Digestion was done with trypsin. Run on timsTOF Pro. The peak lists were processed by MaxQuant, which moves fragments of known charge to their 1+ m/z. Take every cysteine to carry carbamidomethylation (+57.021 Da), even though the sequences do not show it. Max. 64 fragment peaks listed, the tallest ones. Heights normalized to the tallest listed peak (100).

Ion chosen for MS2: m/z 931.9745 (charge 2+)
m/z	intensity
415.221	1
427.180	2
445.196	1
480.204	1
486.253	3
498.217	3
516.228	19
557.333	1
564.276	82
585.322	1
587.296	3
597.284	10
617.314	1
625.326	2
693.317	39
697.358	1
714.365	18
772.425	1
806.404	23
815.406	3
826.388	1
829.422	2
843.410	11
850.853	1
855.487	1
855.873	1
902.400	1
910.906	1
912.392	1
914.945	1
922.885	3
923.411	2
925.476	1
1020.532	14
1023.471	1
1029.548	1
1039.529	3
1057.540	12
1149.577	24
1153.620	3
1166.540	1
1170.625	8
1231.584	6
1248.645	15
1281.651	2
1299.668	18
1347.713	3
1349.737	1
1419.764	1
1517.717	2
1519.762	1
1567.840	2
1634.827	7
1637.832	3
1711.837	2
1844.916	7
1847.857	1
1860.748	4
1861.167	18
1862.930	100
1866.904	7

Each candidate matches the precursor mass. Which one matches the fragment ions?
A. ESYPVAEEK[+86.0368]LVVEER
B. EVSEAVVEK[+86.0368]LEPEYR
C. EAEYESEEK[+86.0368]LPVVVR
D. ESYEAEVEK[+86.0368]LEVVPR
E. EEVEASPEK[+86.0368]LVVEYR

The answer is EVSEAVVEK[+86.0368]LEPEYR, option B.

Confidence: 0.90
Identified fragments: precursor 1862.930 | y4 564.276 | y5 693.317 | y8 1149.577 | y6 806.404 | b5 516.228 | b11 1299.668 | b7 714.365 | y9 1248.645 | y7 1020.532 | b9 1057.540 | b8 843.410 | b6-H2O 597.284 | b10 1170.625 | y13 1634.827 | b5-H2O 498.217 | y10 1347.713 | b9-H2O 1039.529 | b4-H2O 427.180 | b11-H2O 1281.651 | a9 1029.548 | b4 445.196